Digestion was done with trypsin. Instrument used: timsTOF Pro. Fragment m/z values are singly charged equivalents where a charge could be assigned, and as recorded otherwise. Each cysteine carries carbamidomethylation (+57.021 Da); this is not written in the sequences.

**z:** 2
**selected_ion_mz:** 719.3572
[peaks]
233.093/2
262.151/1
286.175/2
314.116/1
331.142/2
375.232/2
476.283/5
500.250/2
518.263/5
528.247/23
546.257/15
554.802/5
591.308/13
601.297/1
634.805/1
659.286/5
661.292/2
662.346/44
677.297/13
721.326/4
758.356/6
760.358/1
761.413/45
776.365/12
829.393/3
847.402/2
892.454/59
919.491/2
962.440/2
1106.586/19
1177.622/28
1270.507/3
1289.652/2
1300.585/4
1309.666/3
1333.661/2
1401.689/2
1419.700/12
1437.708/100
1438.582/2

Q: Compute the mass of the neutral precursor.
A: Result 1436.700 Da; calc: (m/z − 1.00728) × 2.

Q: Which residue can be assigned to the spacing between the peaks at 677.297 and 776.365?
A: Spacing 99.068 -> valine (V), residue mass 99.068.

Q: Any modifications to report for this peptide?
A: Yes (hydroxyisobutyrylation on K4).

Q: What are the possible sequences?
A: EMAK(hib)MVADTISR
ID confidence: fairly confident
Competing matches: none in contention

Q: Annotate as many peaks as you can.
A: 233.093 [a2] | 262.151 [y2] | 286.175 [internal AK(hib)] | 314.116 [b3-H2O] | 375.232 [y3] | 476.283 [y4] | 518.263 [a4] | 528.247 [b4-H2O] | 546.257 [b4] | 591.308 [y5] | 659.286 [b5-H2O] | 662.346 [y6] | 677.297 [b5] | 758.356 [b6-H2O] | 761.413 [y7] | 776.365 [b6] | 829.393 [b7-H2O] | 847.402 [b7] | 892.454 [y8] | 1106.586 [y9] | 1177.622 [y10] | 1437.708 [parent]